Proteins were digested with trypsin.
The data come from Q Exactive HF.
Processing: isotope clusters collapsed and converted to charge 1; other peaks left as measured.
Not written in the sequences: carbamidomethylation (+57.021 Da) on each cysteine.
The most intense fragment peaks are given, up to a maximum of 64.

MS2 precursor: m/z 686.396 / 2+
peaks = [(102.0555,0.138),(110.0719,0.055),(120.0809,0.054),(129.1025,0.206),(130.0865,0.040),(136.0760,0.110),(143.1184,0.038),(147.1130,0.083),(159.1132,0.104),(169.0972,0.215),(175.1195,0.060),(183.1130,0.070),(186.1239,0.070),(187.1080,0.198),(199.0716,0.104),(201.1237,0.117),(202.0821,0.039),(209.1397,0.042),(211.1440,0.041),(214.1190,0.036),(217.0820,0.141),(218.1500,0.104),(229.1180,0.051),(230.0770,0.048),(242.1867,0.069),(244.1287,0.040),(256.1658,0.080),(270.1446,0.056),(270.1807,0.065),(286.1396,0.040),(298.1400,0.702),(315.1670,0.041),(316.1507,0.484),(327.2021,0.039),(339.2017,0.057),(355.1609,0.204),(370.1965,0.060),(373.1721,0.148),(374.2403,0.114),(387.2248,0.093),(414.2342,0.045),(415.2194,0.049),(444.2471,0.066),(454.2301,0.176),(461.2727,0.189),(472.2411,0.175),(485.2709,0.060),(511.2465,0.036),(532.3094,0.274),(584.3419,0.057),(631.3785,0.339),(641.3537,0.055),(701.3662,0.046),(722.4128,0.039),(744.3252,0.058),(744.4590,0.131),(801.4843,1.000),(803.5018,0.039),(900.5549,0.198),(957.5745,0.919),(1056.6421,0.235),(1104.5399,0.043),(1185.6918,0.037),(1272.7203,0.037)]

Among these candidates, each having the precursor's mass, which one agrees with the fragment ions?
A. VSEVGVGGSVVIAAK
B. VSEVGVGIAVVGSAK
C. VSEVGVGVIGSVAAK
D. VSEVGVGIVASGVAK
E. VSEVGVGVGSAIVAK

Result: D, VSEVGVGIVASGVAK. Matched b and y ions per candidate: 13 for A, 15 for B, 14 for C, 17 for D and 13 for E.

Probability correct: 0.99
Fragment annotation:
mz,ion
147.1130,y1
218.1500,y2
374.2403,y4
461.2727,y5
532.3094,y6
631.3785,y7
744.4590,y8
801.4843,y9
900.5549,y10
957.5745,y11
1056.6421,y12
1185.6918,y13
1272.7203,y14
187.1080,b2
316.1507,b3
415.2194,b4
472.2411,b5
129.1025,y1-H2O
130.0865,y1-NH3
201.1237,y2-NH3
444.2471,y5-NH3
584.3419,y13-H2O 2+
169.0972,b2-H2O
298.1400,b3-H2O
454.2301,b5-H2O
159.1132,a2
387.2248,a4
199.0716,int. SE-H2O
214.1190,int. GVG
217.0820,int. SE
229.1180,int. EV
244.1287,int. SGV
256.1658,int. VGV
270.1807,int. VGI
286.1396,int. EVG
315.1670,int. VASG
327.2021,int. GVGI
373.1721,int. SEVG
102.0555,imm(E)